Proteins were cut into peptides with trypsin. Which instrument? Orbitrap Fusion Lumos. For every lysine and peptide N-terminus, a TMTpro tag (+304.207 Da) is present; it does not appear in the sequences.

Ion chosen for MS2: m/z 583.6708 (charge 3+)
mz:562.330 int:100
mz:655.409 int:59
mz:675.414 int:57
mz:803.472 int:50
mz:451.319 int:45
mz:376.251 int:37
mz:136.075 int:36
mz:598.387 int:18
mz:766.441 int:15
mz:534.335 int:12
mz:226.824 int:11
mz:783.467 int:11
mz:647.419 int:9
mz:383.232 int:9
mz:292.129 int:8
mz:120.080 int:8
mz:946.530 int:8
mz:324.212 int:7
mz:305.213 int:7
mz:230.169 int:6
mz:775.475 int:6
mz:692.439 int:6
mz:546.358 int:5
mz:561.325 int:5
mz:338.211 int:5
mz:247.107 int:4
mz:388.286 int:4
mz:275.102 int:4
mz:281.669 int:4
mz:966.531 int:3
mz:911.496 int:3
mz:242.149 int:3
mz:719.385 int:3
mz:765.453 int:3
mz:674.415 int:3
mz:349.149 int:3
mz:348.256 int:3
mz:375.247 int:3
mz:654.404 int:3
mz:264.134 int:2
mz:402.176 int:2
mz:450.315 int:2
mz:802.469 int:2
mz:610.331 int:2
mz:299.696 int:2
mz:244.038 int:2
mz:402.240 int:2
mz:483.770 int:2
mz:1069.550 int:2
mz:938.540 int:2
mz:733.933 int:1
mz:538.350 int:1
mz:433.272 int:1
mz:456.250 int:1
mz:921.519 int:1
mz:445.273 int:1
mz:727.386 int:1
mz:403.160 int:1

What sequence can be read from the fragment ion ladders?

Taking the precursor at m/z 583.6708 with its charge of 3+, we get a neutral mass of 1747.991 Da.

y ladder as read from the C-terminus, with water plus a proton (19.018) as the base:
y1 451.319: +432.301 = K(+304.21)
y2 598.387: +147.068 = F
y3 655.409: +57.022 = G
y4 783.467: +128.058 = Q
y5 946.530: +163.063 = Y
Last y ion to MH+: 802.47 = a gap of unknown composition

The b-ion series, read from the N-terminus, with a start of 1.007 (one proton):
b1 376.251: +375.244 = A with the terminal +304.21
b2 562.330: +186.079 = W
b3 675.414: +113.084 = L/I
b4 803.472: +128.058 = Q
b5 966.531: +163.059 = Y

AWIQYQGFK matches; calculated mass 1747.991 Da. The ladders do not distinguish L from I.

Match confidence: 0.99
Peaks accounted for:
  451.319 y1
  598.387 y2
  299.696 y2²⁺
  655.409 y3
  783.467 y4
  946.530 y5
  376.251 b1
  562.330 b2
  675.414 b3
  803.472 b4
  966.531 b5
  765.453 y4-H2O
  766.441 y4-NH3
  348.256 a1
  534.335 a2
  647.419 a3
  775.475 a4
  938.540 a5
  242.149 internal-IQ
  264.134 internal-QY-CO
  292.129 internal-QY
  349.149 internal-YQG
  120.080 Imm-F
  136.075 Imm-Y
  305.213 intact tag